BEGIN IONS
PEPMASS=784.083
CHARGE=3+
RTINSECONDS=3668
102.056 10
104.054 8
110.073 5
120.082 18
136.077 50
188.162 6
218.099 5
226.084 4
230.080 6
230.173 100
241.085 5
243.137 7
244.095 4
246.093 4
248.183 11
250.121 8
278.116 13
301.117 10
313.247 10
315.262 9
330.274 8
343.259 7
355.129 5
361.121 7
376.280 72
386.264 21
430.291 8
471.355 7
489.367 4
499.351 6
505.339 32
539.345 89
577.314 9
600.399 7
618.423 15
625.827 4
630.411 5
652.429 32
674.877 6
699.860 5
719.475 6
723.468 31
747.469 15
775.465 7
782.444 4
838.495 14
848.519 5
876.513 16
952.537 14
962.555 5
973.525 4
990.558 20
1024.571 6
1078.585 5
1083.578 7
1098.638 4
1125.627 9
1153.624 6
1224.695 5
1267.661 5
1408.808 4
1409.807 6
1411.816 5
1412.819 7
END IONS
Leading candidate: FK(+229.16)LEENYNMNDALYK(+229.16)
How sure: 0.99
Modified residues: a TMT 6/10/11-plex tag on K2 and a TMT 6/10/11-plex tag on K15; Chemical formula: C101[13C]8H166N22[15N]2O31S; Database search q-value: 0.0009; Neutral mass: 2349.227 Da
Interpreted peaks:
102.056 → immonium E
104.054 → immonium M
120.082 → immonium F
136.077 → immonium Y
218.099 → internal-NM-CO
226.084 → internal-EN-H2O
230.080 → internal-ND
230.173 → intact tag
243.137 → internal-LE
244.095 → internal-EN
246.093 → internal-NM
250.121 → internal-NY-CO
278.116 → internal-NY
301.117 → internal-NDA
361.121 → internal-MND
376.280 → y1
471.355 → internal-K(+229.16)L
505.339 → b2
539.345 → y2
577.314 → b7++
600.399 → internal-K(+229.16)LE
618.423 → b3
625.827 → b8-NH3++
652.429 → y3
699.860 → b9++
719.475 → a4
723.468 → y4
747.469 → b4
838.495 → y5
848.519 → a5
876.513 → b5
952.537 → y6
962.555 → a6
973.525 → b6-NH3
990.558 → b6
1083.578 → y7
1125.627 → a7
1153.624 → b7
1267.661 → b8

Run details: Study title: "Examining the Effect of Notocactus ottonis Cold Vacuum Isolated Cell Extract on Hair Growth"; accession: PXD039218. Recorded for this sample: organism: Mus musculus; material: skin; treatment: vehicle (propylene glycol, ethanol, water); time: 1 week; fraction: 4. The enzyme used for digestion was trypsin. For these measurements the instrument was Q Exactive and fragmentation was done by HCD.